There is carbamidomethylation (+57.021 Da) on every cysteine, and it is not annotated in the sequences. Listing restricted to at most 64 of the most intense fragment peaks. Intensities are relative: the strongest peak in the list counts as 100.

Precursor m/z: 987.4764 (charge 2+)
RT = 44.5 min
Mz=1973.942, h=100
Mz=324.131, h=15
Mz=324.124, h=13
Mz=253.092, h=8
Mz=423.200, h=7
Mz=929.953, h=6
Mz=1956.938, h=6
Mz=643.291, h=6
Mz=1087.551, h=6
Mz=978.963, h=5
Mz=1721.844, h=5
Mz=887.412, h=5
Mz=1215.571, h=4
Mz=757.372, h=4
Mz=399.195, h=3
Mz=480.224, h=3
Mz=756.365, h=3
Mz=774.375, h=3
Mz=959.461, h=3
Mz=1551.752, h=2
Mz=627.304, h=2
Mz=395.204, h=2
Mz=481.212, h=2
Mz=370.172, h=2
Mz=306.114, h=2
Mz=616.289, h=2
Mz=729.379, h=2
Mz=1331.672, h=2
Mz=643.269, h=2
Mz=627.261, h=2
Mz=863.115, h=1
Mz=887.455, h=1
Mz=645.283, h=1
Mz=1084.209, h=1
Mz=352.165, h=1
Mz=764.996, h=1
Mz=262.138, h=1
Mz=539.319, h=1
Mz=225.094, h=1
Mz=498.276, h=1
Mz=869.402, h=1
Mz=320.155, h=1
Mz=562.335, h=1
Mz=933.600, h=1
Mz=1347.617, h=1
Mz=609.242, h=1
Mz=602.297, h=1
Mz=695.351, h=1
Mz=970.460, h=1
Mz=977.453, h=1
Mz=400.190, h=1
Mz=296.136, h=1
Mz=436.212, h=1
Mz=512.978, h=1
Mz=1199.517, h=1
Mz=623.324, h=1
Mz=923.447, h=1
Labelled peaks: 262.138 y2+, 399.195 y3+, 498.276 y4+, 627.304 y5+, 774.375 y6+, 887.455 y7+, 1087.551 y9+, 1331.672 y11+, 1551.752 y13+, 1721.844 y15+, 929.953 y16++, 253.092 b2+, 324.131 b3+, 423.200 b4+, 480.224 b5+, 643.291 b6+, 756.365 b7+, 887.412 b8+, 1347.617 b12+, 306.114 b3-H2O+, 869.402 b8-H2O+, 225.094 a2+, 296.136 a3+, 395.204 a4+, 978.963 p-NH3++, 1973.942 p+
Leading candidate: DHAVGYLMAELFEVHDK - confident, 99%
Error: +1.5 ppm
Backbone bonds with an ion: 14 of 16

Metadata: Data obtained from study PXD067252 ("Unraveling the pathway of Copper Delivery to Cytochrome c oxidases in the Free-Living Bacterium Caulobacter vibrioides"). The sample was prepared from Caulobacter vibrioides NA1000. Conditions of this sample: strain: NA1000; material: whole cells. Enzyme used for proteolysis: trypsin. Note that the instrument was timsTOF Pro.